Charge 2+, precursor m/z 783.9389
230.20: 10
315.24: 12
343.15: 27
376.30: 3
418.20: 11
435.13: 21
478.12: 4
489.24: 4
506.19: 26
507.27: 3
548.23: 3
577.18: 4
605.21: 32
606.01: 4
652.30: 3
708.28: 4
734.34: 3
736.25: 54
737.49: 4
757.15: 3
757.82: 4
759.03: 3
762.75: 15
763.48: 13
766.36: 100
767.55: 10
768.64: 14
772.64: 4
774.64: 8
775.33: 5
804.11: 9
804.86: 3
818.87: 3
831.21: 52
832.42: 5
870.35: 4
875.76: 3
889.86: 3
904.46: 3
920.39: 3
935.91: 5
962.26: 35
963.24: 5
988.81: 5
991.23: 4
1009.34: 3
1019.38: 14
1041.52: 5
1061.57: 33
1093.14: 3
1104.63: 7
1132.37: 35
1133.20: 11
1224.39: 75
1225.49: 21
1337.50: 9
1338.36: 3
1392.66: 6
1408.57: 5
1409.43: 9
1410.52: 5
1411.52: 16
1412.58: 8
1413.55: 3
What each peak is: 435.13: y3 +PYR, 548.23: y4 +I, 734.34: y5 +W, 831.21: y6 +P, 962.26: y7 +M, 1061.57: y8 +V, 1224.39: y9 +Y, 343.15: b1 +[+229.1629]-I, 506.19: b2 +Y, 605.21: b3 +V, 736.25: b4 +M, 1019.38: b6 +PW, 1132.37: b7 +I, 1392.66: b9 +PY, 315.24: a1, 478.12: a2, 577.18: a3, 708.28: a4, 774.64: precursor-H2O++, 507.27: b2 iso1, 606.01: b3 iso1, 963.24: y7 iso1, 1133.20: b7 iso1, 1225.49: y9 iso1
Peptide matches:
1. [+229.1629]-IYVMPWIPYR [99%]
Mods: a TMT 6/10/11-plex tag on the N-terminus; Formula: C75[13C]4H116N15[15N]O15S; Monoisotopic mass: 1565.8631 Da; Matched intensity: 60%; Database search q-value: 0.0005; Neutral mass: 1565.863 Da

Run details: Sample organism: Mus musculus. Digestion protease: trypsin. The data were collected using CID fragmentation. Fragment tolerance: 0.5 m/z.